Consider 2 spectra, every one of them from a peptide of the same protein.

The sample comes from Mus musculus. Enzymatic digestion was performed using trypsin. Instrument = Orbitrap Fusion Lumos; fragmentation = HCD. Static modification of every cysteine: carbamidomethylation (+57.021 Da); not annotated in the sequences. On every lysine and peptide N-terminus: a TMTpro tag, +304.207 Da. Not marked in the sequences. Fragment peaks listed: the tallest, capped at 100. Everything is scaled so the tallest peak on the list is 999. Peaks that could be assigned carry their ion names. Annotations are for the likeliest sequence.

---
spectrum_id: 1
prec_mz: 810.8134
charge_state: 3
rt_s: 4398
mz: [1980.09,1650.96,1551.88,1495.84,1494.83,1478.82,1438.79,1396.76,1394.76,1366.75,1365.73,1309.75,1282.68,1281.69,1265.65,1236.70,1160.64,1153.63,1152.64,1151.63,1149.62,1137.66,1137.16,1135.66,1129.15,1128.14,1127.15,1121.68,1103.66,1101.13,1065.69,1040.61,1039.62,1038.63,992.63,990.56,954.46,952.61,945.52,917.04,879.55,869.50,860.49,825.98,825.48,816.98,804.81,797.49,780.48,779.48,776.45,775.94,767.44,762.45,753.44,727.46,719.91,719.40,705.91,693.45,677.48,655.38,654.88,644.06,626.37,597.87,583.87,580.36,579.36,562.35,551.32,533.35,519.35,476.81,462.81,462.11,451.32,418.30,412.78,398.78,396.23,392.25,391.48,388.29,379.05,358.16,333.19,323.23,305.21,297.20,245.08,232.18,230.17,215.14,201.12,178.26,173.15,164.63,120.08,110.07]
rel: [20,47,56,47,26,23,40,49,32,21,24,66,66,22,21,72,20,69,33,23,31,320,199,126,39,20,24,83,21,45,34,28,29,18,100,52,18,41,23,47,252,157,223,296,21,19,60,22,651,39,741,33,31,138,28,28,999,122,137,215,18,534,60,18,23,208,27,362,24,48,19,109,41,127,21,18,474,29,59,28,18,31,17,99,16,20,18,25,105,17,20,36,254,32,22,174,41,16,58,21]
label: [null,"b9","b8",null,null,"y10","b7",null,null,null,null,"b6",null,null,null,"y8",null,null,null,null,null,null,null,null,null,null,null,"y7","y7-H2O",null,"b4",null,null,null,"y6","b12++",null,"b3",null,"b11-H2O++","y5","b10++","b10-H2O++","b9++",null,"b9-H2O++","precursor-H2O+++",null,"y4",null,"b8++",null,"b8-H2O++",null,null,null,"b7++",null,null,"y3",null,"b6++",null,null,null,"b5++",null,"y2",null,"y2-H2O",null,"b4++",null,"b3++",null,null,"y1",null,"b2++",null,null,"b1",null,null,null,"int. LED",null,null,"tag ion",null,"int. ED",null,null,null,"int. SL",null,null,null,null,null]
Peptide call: SKQLEDELVSLQ(+0.98)K (prob. 0.99)

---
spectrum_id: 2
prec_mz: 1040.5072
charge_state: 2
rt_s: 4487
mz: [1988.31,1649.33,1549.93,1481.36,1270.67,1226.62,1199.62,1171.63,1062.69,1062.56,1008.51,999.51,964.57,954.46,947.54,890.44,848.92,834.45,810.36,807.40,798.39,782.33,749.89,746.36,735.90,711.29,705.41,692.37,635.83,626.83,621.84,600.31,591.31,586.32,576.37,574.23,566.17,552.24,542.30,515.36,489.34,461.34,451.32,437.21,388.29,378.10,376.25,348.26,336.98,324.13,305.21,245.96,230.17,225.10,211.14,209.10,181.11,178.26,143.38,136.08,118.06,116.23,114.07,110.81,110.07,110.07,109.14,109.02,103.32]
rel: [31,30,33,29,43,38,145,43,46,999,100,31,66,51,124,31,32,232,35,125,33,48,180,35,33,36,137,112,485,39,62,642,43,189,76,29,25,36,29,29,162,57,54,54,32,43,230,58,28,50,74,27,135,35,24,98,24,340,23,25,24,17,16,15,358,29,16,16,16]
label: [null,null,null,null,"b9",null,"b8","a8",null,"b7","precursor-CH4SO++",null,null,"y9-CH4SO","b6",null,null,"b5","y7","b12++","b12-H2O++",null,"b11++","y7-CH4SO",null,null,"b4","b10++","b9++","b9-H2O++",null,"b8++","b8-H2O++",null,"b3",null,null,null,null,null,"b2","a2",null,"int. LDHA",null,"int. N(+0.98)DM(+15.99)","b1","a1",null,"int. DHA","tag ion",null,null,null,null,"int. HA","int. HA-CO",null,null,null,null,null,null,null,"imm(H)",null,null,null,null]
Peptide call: AISEELDHALN(+0.98)DM(+15.99)TSI (prob. 0.99)

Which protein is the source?
Tropomyosin alpha-1 chain (Tpm1, P58771).

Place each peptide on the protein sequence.
SKQLEDELVSLQK (36-48), AISEELDHALNDMTSI (269-284).

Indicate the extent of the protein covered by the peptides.
Residues covered: 29; residues in the protein: 284; coverage: 10%.